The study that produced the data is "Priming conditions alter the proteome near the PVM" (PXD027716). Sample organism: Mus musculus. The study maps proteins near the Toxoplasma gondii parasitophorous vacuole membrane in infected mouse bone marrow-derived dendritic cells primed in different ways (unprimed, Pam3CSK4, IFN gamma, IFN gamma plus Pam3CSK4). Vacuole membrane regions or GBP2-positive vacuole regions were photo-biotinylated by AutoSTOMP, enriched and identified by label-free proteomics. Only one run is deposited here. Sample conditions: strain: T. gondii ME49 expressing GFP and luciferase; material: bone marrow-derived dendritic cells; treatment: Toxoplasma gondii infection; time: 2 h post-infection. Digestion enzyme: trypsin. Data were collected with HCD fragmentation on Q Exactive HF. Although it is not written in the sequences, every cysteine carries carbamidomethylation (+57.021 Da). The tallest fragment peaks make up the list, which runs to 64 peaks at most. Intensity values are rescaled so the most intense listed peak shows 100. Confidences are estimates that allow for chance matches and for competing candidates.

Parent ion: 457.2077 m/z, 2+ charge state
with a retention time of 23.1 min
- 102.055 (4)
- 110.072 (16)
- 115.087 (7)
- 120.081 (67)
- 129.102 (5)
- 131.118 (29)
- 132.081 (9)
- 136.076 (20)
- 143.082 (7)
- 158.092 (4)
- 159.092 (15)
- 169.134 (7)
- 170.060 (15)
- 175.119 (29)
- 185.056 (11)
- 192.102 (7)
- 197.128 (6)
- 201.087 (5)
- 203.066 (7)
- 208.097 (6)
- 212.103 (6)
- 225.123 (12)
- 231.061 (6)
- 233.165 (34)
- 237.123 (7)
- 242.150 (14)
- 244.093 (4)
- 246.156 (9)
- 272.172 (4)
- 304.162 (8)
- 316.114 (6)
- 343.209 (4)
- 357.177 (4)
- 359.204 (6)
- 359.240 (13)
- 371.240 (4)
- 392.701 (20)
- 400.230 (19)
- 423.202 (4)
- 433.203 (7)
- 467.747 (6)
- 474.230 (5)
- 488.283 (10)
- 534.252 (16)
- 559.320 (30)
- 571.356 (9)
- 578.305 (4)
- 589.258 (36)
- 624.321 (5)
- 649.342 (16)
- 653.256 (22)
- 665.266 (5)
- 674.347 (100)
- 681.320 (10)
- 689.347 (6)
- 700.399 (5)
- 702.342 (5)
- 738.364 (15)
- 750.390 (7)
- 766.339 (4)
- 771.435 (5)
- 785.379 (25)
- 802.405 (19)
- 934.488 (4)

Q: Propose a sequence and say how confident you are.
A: FIDDTM[+15.9949]R (prob. 0.98)

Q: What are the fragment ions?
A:
120.081: immonium F
158.092: y1-NH3
175.119: y1
233.165: a2
359.204: y3-CH4SO
423.202: y3
474.230: y4-CH4SO
589.258: y5-CH4SO
653.256: y5
702.342: y6-CH4SO
766.339: y6
Looks chimeric with: WATHGEPNPVNSHPQR, 4+, precursor 457.47. Ions: y3 400.230, y5 624.321, y6 738.364, y8 934.488